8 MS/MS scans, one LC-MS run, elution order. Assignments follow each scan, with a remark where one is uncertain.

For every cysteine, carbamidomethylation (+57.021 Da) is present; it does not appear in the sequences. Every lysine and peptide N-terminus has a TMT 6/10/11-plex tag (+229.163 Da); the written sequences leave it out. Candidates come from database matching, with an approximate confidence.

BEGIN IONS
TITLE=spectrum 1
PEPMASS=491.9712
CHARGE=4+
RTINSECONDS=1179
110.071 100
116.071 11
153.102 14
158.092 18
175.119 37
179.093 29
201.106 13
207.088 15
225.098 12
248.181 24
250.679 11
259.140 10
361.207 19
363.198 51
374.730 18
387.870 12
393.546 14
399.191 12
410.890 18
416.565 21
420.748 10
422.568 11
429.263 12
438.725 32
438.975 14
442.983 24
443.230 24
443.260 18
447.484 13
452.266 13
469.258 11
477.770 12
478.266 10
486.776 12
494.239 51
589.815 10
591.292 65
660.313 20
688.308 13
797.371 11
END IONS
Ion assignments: 110.071 is immonium H, 158.092 is y1-NH3, 175.119 is y1, 207.088 is int. HS-H2O, 225.098 is int. HS, 259.140 is y2-NH3, 363.198 is y3, 374.730 is b4-H3PO4++, 399.191 is y7-H3PO4++, 443.260 is b5-H3PO4++, 486.776 is b6-H3PO4++, 494.239 is y4, 591.292 is y5, 660.313 is y6-H3PO4, 797.371 is y7-H3PO4
Candidate peptides:
* RRHS[+79.9663]HSHS[+79.9663]PMSTR	95%
* RRHSHS[+79.9663]HS[+79.9663]PMSTR	5%
PTMs: phosphorylation on S4 and phosphorylation on S8
Mass error: +0.2 ppm
Cleavages seen: 4 of 12

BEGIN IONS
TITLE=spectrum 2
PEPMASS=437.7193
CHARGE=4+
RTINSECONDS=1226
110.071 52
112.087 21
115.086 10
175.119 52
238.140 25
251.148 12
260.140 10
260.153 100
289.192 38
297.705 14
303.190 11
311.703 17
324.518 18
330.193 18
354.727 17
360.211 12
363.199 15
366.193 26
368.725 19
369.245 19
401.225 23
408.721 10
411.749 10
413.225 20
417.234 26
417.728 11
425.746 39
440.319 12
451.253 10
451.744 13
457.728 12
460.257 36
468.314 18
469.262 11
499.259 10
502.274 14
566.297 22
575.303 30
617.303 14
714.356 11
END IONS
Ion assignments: 110.071 is immonium H, 112.087 is immonium R-NH3, 175.119 is y1, 251.148 is y4-H2O++, 260.153 is y4++, 303.190 is b3-NH3++, 311.703 is b3++, 360.211 is b4-NH3++, 366.193 is y6++, 368.725 is b4++, 401.225 is y3-NH3, 413.225 is p-H3PO4++++, 417.234 is b5-NH3++, 425.746 is b5++, 457.728 is y8-H3PO4++, 460.257 is b6-H3PO4++, 468.314 is b2-NH3, 502.274 is y4-NH3, 566.297 is b8-H3PO4++, 617.303 is y5-NH3, 714.356 is y6-NH3
Candidate peptides:
* RVHNNS[+79.9663]PDTSRR	99%
PTMs: phosphorylation on S6
Mass error: +0.2 ppm
Cleavages seen: 6 of 11

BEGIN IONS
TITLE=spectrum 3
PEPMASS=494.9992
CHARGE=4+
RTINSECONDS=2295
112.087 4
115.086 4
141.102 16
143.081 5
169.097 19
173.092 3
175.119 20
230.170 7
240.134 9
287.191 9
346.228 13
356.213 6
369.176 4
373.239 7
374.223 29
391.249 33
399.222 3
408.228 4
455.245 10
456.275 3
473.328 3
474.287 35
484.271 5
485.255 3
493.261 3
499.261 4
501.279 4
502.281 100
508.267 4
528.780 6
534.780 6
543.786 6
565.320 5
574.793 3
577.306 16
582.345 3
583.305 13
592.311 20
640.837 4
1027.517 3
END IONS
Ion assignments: 112.087 is immonium R-NH3, 115.086 is int. AA-CO, 141.102 is int. PA-CO, 143.081 is int. AA, 169.097 is int. PA, 175.119 is y1, 230.170 is cleaved tag, 240.134 is int. PAA, 287.191 is b1, 346.228 is a2, 356.213 is b2-H2O, 369.176 is int. PAAE, 374.223 is b2, 408.228 is y7-H3PO4++, 474.287 is a3, 484.271 is b3-H2O, 485.255 is b3-NH3, 502.281 is b3, 508.267 is y9-H3PO4++, 543.786 is y10-H3PO4++, 592.311 is y11-H3PO4++, 640.837 is y12-H3PO4++
Candidate peptides:
* GSQPPPAAESQSS[+79.9663]LRR	35%
* GSQPPPAAESQS[+79.9663]SLRR	30%
* GSQPPPAAES[+79.9663]QSSLRR	30%

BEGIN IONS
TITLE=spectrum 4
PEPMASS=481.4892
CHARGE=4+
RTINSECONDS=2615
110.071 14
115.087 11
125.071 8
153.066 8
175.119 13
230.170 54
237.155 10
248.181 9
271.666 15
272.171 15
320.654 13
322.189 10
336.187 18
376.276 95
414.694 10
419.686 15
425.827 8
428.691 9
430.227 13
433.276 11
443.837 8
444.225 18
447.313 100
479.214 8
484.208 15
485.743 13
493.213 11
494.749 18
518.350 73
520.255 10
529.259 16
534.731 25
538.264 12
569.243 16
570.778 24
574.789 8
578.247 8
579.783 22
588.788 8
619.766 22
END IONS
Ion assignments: 230.170 is cleaved tag, 237.155 is b2++, 271.666 is b3-H3PO4++, 320.654 is b3++, 336.187 is b4-H3PO4++, 376.276 is y1, 419.686 is b5-H2O++, 428.691 is b5++, 444.225 is b6-H3PO4++, 447.313 is y2, 484.208 is b6-H2O++, 493.213 is b6++, 494.749 is b7-H3PO4++, 518.350 is y3, 534.731 is b7-H2O++, 538.264 is b8-H3PO4++, 578.247 is b8-H2O++, 588.788 is b9-H3PO4++
Candidate peptides:
* SRS[+79.9663]ESETSTMAAK	80%
* S[+79.9663]RSESETSTMAAK	20%

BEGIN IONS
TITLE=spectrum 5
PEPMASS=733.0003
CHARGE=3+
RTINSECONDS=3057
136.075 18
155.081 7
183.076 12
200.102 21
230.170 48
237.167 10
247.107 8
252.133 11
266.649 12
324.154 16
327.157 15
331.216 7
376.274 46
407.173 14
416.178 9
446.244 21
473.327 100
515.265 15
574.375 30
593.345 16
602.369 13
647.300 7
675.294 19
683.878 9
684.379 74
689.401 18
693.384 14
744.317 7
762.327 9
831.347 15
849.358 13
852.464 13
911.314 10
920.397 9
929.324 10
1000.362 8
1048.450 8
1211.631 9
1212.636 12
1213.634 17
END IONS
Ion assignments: 136.075 is immonium Y, 200.102 is int. AQ, 230.170 is cleaved tag, 237.167 is y2++, 331.216 is b1, 376.274 is y1, 446.244 is b2, 473.327 is y2, 515.265 is b3-H3PO4, 574.375 is y3, 675.294 is b4-H3PO4, 689.401 is y4, 762.327 is b5-H3PO4, 849.358 is b6-H3PO4, 852.464 is y5, 920.397 is b7-H3PO4, 929.324 is b6-H2O, 1000.362 is b7-H2O, 1048.450 is b8-H3PO4
Candidate peptides:
* TDS[+79.9663]CSSAQAQYDTPK	90%
* TDSCS[+79.9663]SAQAQYDTPK	5%
PTMs: phosphorylation on S3
Mass error: -1.0 ppm
Cleavages seen: 7 of 14

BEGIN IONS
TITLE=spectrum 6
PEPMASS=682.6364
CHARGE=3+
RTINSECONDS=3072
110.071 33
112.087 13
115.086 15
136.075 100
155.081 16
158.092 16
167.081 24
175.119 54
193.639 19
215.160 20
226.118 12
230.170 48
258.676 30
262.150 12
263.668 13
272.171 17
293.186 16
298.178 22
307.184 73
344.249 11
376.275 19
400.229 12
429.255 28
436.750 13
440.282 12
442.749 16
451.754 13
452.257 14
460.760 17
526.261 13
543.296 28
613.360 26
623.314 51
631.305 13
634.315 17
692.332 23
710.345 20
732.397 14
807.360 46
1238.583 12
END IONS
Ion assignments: 112.087 is immonium R-NH3, 136.075 is immonium Y, 155.081 is int. PG, 158.092 is y1-NH3, 175.119 is y1, 193.639 is b1++, 230.170 is cleaved tag, 262.150 is y2, 263.668 is b3-H3PO4++, 307.184 is b4-H3PO4++, 440.282 is b2-NH3, 526.261 is y4, 613.360 is b4-H3PO4, 623.314 is y5, 692.332 is y6-H3PO4, 807.360 is y7-H3PO4, 1238.583 is b9-H2O
Candidate peptides:
* RAS[+79.9663]SPGYIDS[+79.9663]PTYSR	40%
* RASS[+79.9663]PGYIDS[+79.9663]PTYSR	25%
* RAS[+79.9663]SPGY[+79.9663]IDSPTYSR	20%
* RASS[+79.9663]PGY[+79.9663]IDSPTYSR	10%

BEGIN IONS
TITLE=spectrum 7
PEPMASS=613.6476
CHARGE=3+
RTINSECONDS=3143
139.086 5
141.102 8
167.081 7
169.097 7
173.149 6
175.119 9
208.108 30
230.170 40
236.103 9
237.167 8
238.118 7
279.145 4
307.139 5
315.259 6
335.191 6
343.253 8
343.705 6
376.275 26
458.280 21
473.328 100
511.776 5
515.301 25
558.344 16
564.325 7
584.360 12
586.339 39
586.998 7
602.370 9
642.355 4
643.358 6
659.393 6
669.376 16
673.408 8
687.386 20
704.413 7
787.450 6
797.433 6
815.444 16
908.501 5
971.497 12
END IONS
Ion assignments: 141.102 is int. PA-CO, 169.097 is int. PA, 230.170 is cleaved tag, 237.167 is y2++, 315.259 is a1, 343.253 is b1, 376.275 is y1, 458.280 is b2, 473.328 is y2, 515.301 is b3, 558.344 is a4, 584.360 is y3-H2O, 586.339 is b4, 602.370 is y3, 659.393 is a5, 669.376 is b5-H2O, 673.408 is y4, 687.386 is b5, 787.450 is a6, 797.433 is b6-H2O, 815.444 is b6, 971.497 is b8-H3PO4
Candidate peptides:
* IDGATQSS[+79.9663]PAEPK	85%
* IDGATQS[+79.9663]SPAEPK	15%
PTMs: phosphorylation on S8
Mass error: -1.0 ppm
Cleavages seen: 10 of 12

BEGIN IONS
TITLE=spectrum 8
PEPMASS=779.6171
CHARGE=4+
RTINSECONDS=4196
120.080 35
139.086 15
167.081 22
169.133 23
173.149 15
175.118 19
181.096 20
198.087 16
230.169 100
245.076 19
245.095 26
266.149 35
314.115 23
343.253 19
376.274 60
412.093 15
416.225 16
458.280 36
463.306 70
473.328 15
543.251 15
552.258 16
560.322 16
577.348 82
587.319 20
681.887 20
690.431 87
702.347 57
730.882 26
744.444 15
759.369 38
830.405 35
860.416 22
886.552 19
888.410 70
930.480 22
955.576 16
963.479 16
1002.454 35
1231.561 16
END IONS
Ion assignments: 230.169 is cleaved tag, 245.076 is int. DE, 245.095 is int. PM[+15.9949], 343.253 is b1, 376.274 is y1, 412.093 is int. PM[+15.9949]S[+79.9663], 458.280 is b2, 463.306 is y2, 560.322 is y3-NH3, 577.348 is y3, 587.319 is b3, 690.431 is y4, 702.347 is b4, 759.369 is b5, 860.416 is a6, 886.552 is y6, 888.410 is b6, 955.576 is y7-H3PO4, 1002.454 is b7, 1231.561 is b9
Candidate peptides:
* IDEDGENTQIEDTEPM[+15.9949]S[+79.9663]PVLNSK	95%
PTMs: oxidation on M16 and phosphorylation on S17
Mass error: +1.1 ppm
Cleavages seen: 13 of 22

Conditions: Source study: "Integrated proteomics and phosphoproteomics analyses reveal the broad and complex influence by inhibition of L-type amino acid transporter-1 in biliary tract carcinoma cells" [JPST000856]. The sample was obtained from Homo sapiens. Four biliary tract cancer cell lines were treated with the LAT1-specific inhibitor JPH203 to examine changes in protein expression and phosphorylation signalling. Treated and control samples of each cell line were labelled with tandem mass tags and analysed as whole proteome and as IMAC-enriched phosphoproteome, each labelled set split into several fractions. Cells treated with JPH203 for 1 day; proteins digested, TMT-labelled, phosphopeptides enriched by immobilized metal affinity chromatography (IMAC) or whole proteome analysed; fractionated; LC-MS/MS on Q Exactive with MS2-based TMT quantitation. Recorded for this sample: strain: HuCCT1; material: biliary tract cancer cells; extract: IMAC phosphopeptide enrichment. Proteins were cut into peptides with trypsin. MS instrument: Q Exactive.